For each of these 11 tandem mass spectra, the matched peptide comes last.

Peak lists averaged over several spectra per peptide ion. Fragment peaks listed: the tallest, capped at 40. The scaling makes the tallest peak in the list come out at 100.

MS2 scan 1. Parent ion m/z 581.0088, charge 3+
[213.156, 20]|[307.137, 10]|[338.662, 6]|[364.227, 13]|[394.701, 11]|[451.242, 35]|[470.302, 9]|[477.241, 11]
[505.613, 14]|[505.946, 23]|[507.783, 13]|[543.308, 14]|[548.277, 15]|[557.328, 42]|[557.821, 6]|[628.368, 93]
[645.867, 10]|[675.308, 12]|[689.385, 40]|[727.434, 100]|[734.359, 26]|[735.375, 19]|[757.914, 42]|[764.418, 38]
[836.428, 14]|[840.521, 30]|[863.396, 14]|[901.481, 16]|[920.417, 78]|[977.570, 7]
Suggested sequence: ILHSALEHLVASVVPR - 99%
Matched peaks: internal-LV 213.156; b3 364.227; b8++ 451.242; y4 470.302; y14+++ 505.613; y14+++ 13C 505.946; b9++ 507.783; y15+++ 543.308; y5 557.328; y6 628.368; y12++ 645.867; y13++ 689.385; y7 727.434; y14++ 757.914; b7 764.418; y8 840.521; b8 901.481; y9 977.570

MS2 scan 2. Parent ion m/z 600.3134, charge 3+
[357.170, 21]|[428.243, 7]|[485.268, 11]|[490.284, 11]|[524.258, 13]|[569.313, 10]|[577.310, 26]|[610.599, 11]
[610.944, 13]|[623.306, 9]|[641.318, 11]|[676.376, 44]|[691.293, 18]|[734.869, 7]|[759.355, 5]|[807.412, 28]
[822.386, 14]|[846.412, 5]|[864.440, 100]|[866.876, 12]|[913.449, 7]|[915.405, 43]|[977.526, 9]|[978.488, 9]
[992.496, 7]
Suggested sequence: IASNVSSYIGMVSETLK - 90%
Matched peaks: b5 485.268; y4 490.284; y5 577.310; b7-H2O 641.318; y6 676.376; y7 807.412; b8 822.386; y8-H2O 846.412; y8 864.440; y9 977.526; b10 992.496

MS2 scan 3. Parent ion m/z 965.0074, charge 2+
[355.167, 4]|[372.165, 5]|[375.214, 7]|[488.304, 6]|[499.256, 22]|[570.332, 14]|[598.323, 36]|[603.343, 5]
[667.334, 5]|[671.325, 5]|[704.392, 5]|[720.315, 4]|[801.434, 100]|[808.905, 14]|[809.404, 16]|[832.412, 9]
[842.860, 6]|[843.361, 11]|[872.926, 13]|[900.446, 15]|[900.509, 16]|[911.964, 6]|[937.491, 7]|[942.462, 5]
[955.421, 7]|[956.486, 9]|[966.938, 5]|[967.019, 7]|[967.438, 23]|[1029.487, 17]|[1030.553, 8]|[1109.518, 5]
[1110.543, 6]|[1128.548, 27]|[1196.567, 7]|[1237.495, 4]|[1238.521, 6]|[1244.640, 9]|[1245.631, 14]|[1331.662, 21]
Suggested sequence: IAQWVSSQEVPTDLTVR - 99%
Matched peaks: y4 488.304; b4 499.256; a5 570.332; b5 598.323; y5 603.343; b6-H2O 667.334; y6 704.392; y7 801.434; y14++ 808.905; y14++ 13C 809.404; y15++ 872.926; b8 900.446; y8 900.509; parent-NH3++ 956.486; b9 1029.487; b10-H2O 1110.543; b10 1128.548; y11 1244.640; y12 1331.662

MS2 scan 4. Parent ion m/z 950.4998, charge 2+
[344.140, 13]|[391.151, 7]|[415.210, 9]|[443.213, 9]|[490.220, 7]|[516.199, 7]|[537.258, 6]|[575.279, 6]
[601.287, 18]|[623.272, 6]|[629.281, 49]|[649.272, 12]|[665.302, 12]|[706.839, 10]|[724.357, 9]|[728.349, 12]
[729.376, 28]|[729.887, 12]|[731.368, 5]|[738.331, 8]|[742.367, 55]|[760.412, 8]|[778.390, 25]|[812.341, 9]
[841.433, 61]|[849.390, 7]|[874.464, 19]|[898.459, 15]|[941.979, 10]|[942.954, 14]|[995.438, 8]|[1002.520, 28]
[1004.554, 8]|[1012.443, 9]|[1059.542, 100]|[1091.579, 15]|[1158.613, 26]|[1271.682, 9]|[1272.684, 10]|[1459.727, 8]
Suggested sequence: LDDVWLVGGASNTGGAVLR - 90%
Matched peaks: b3 344.140; a4 415.210; b4 443.213; internal-DDVW 516.199; a5 601.287; b5 629.281; b6-H2O 724.357; y15++ 729.376; y15++ 13C 729.887; b6 742.367; b7 841.433; y9 874.464; b8 898.459; parent-NH3++ 941.979; y11 1002.520; y12 1059.542; y13 1158.613; y14 1271.682; y14 13C 1272.684

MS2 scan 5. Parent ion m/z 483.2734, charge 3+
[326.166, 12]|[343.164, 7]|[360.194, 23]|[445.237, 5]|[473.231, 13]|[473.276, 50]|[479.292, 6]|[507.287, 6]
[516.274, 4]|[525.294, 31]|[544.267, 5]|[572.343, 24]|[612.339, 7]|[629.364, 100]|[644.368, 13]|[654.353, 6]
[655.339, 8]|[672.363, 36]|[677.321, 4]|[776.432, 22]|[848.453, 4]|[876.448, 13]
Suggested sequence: KAPLDFFGVINAR - 99%
Matched peaks: internal-PLD 326.166; y3-NH3 343.164; y3 360.194; internal-PLDF 473.231; y4 473.276; b5-H2O 507.287; b5 525.294; y5 572.343; y6-NH3 612.339; y6 629.364; a6 644.368; b6-H2O 654.353; b6-NH3 655.339; b6 672.363; internal-PLDFFG 677.321; y7 776.432; a8 848.453; b8 876.448

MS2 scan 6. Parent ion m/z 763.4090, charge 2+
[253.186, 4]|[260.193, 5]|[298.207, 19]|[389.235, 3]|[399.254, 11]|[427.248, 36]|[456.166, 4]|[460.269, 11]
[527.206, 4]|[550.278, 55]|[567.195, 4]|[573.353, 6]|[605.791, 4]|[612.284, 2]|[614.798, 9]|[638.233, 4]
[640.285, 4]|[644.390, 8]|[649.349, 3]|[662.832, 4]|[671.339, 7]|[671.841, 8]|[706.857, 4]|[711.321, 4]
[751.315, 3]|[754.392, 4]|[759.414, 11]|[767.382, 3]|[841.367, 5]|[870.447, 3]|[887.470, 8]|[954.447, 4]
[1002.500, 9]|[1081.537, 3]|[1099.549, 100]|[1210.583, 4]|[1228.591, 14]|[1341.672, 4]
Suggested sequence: LALEPDQDALAELK - 99%
Matched peaks: y2 260.193; b3 298.207; y3 389.235; a4 399.254; b4 427.248; internal-PDQD 456.166; y4 460.269; internal-PDQDA 527.206; y10++ 550.278; y5 573.353; y11-H2O++ 605.791; y11++ 614.798; internal-PDQDAL 640.285; y6 644.390; y12-NH3++ 662.832; y12++ 671.339; y12++ 13C 671.841; y13++ 706.857; parent-H2O++ 754.392; y7 759.414; b7 767.382; y8-NH3 870.447; y8 887.470; y9 1002.500; y10-H2O 1081.537; y10 1099.549; y11-H2O 1210.583; y11 1228.591; y12 1341.672

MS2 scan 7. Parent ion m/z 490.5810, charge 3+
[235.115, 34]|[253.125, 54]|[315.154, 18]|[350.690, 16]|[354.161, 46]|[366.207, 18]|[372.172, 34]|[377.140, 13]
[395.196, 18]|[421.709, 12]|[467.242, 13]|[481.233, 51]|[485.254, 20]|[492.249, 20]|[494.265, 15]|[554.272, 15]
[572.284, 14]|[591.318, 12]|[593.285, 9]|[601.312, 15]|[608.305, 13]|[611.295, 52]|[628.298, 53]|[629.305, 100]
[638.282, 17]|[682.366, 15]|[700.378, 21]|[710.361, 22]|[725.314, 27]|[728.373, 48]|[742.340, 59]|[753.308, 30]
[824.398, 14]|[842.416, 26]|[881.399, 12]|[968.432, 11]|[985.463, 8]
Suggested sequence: HPHISGVNFDLPH - 99%
Matched peaks: b2 235.115; y2 253.125; b6++ 315.154; b3-H2O 354.161; y3 366.207; b3 372.172; internal-NFD 377.140; internal-HISG 395.196; b8++ 421.709; b4-H2O 467.242; y4 481.233; b4 485.254; internal-PHISG 492.249; b5-H2O 554.272; b5 572.284; internal-PHISGV 591.318; a6 601.312; b6-H2O 611.295; y5 628.298; b6 629.305; a7 700.378; b7-H2O 710.361; y6-NH3 725.314; b7 728.373; y6 742.340; b8-H2O 824.398; b8 842.416; y8-NH3 881.399; y9-NH3 968.432; y9 985.463

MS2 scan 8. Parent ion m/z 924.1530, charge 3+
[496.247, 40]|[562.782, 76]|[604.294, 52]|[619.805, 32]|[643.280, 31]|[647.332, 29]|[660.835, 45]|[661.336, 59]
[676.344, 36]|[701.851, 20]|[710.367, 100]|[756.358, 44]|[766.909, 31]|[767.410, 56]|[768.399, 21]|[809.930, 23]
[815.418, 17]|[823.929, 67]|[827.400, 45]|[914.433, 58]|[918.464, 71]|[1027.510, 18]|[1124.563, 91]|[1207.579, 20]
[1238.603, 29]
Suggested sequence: LEDAIEHLTNAIVLNPLSAIM[Oxidation]YGTR - 90%
Matched peaks: y4 496.247; y10++ 562.782; b11++ 604.294; y11++ 619.805; y5 643.280; b12++ 660.835; b12++ 13C 661.336; y12++ 676.344; b13-NH3++ 701.851; b13++ 710.367; y6 756.358; b14++ 766.909; b14++ 13C 767.410; b15-NH3++ 815.418; b15++ 823.929; y7 827.400; y8 914.433; parent-NH3+++ 918.464; y9 1027.510; y10 1124.563; b11 1207.579; y11 1238.603

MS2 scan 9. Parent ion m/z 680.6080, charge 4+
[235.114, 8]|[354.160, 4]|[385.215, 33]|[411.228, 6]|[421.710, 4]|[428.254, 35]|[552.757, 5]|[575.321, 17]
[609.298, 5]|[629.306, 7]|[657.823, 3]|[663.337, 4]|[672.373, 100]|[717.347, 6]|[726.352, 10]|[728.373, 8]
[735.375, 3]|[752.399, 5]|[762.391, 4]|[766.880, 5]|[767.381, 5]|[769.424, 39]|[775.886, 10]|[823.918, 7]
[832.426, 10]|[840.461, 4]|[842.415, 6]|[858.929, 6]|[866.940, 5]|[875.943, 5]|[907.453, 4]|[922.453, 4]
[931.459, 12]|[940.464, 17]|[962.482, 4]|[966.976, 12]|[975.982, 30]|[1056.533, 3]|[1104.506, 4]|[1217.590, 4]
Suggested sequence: HPHISGVNFDLPHVISEAPPFPGVR - 99%
Matched peaks: b2 235.114; b3-H2O 354.160; y7++ 385.215; y4-NH3 411.228; b8++ 421.710; y4 428.254; b10++ 552.757; y5 575.321; b11++ 609.298; b6 629.306; b12++ 657.823; internal-PHVISE 663.337; y6 672.373; b13-H2O++ 717.347; b13++ 726.352; b7 728.373; y7-NH3 752.399; b14-H2O++ 766.880; b14-H2O++ 13C 767.381; y7 769.424; b14++ 775.886; b15-NH3++ 823.918; b15++ 832.426; y8 840.461; b8 842.415; b16-H2O++ 866.940; b16++ 875.943; b17-H2O++ 931.459; b17++ 940.464; b18-H2O++ 966.976; b18++ 975.982; y10 1056.533; b10 1104.506; b11 1217.590

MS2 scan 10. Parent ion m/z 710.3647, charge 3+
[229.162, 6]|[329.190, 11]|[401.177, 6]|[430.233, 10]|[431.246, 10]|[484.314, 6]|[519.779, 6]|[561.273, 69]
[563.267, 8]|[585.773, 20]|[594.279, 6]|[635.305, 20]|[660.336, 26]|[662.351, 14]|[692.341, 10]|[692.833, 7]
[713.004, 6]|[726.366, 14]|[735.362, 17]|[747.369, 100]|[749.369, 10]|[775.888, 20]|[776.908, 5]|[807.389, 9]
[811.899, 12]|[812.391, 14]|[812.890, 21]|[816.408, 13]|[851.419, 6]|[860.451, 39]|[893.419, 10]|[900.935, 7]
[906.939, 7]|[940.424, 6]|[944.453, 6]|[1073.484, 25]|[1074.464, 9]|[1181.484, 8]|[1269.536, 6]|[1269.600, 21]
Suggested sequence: KLELEESDEPVISVMTPGR - 99%
Matched peaks: y3 329.190; y4 430.233; b4 484.314; y10-H2O++ 519.779; y5 561.273; b10++ 585.773; b11++ 635.305; y6 660.336; b13-H2O++ 726.366; b13++ 735.362; y7 747.369; b14-H2O++ 775.888; b7-NH3 812.391; y8 860.451; b16++ 900.935; b8 944.453; b9 1073.484; b11 1269.600

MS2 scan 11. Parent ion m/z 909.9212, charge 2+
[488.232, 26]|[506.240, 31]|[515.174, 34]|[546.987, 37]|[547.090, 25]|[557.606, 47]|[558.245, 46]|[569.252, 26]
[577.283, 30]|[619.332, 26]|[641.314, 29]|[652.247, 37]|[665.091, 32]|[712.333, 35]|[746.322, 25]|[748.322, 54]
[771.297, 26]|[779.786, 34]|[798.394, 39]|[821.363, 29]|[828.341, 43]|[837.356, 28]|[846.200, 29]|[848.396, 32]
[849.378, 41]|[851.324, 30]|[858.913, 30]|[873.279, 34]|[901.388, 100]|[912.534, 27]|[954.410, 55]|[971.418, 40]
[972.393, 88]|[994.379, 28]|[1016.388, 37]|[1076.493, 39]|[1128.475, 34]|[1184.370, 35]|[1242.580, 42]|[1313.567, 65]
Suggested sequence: KDNAEGQEVEAAAEETK - 90%
Matched peaks: y4-H2O 488.232; y4 506.240; b5 558.245; y5 577.283; b16-NH3++ 828.341; y16-NH3++ 837.356; y8 848.396; parent-NH3++ 901.388; b9-NH3 954.410; b9 971.418; y10 1076.493; b12 1242.580; b13 1313.567

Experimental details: The biological material was derived from Zea mays. Fragmented by CID.